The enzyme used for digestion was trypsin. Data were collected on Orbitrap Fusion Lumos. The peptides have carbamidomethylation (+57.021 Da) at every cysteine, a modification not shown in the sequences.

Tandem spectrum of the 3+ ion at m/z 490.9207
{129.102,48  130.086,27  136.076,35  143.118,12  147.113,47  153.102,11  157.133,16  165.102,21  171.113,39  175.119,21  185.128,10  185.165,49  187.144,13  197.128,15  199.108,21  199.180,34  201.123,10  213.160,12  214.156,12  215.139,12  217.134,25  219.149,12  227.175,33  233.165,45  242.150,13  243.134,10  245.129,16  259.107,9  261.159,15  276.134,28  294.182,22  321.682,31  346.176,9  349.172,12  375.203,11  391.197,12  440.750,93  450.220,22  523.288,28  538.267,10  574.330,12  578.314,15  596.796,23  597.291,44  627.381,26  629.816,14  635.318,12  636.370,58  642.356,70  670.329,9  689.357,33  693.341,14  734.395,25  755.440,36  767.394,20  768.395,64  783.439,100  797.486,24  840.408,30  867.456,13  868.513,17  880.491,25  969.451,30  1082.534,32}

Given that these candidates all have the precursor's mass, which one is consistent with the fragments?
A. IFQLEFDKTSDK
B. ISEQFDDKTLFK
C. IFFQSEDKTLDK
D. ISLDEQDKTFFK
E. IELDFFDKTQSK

Answer: A

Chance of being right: 99%
Annotation:
129.102 y1-H2O
130.086 y1-NH3
147.113 y1
233.165 a2
261.159 b2
349.172 y3
391.197 int. FDK
450.220 y4
578.314 y5
596.796 b10-NH3^2+
597.291 y10-NH3^2+
670.329 y11-H2O^2+
693.341 y6
840.408 y7
969.451 y8
1082.534 y9